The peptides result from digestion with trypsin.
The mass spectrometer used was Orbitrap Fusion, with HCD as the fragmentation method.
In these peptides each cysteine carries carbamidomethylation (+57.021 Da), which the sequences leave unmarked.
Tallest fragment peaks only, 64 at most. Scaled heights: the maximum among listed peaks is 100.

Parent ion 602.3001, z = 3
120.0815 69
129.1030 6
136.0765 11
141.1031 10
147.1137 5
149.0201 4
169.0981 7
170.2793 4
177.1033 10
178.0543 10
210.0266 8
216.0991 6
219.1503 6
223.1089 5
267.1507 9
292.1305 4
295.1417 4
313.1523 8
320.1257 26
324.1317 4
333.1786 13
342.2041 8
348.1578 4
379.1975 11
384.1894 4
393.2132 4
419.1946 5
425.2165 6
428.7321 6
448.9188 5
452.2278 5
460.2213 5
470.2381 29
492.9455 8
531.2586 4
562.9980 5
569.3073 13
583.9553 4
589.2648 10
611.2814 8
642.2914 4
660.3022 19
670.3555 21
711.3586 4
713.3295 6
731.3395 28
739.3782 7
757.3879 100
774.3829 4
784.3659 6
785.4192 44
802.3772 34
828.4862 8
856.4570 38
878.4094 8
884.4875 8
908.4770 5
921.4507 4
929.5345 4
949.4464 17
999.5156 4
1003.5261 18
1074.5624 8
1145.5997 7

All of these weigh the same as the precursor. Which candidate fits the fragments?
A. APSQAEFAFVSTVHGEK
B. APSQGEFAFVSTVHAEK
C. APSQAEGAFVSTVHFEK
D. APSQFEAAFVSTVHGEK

The answer is D, APSQFEAAFVSTVHGEK. The matched b and y ions number 17 for A, 4 for B, 4 for C and 20 for D.

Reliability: confident
What each peak is: y1 = 147.1137, y3 = 333.1786, y4 = 470.2381, y5 = 569.3073, y6 = 670.3555, y7 = 757.3879, y7²⁺ = 379.1975, y8 = 856.4570, y8²⁺ = 428.7321, y9 = 1003.5261, y10 = 1074.5624, y11 = 1145.5997, y13²⁺ = 711.3586, b2 = 169.0981, b4 = 384.1894, b5 = 531.2586, b6 = 660.3022, b7 = 731.3395, b8 = 802.3772, b9 = 949.4464, y1-H2O = 129.1030, y4-H2O = 452.2278, y7-H2O = 739.3782, b6-H2O = 642.2914, b7-H2O = 713.3295, b8-H2O = 784.3659, a2 = 141.1031, a8 = 774.3829, a9 = 921.4507, internal-SQ = 216.0991, internal-PSQ-H2O = 295.1417, internal-PSQ = 313.1523, internal-HGE = 324.1317, internal-FEA = 348.1578, internal-FEAA = 419.1946, internal-STVH = 425.2165, internal-PSQF = 460.2213, internal-PSQFE = 589.2648, imm. F = 120.0815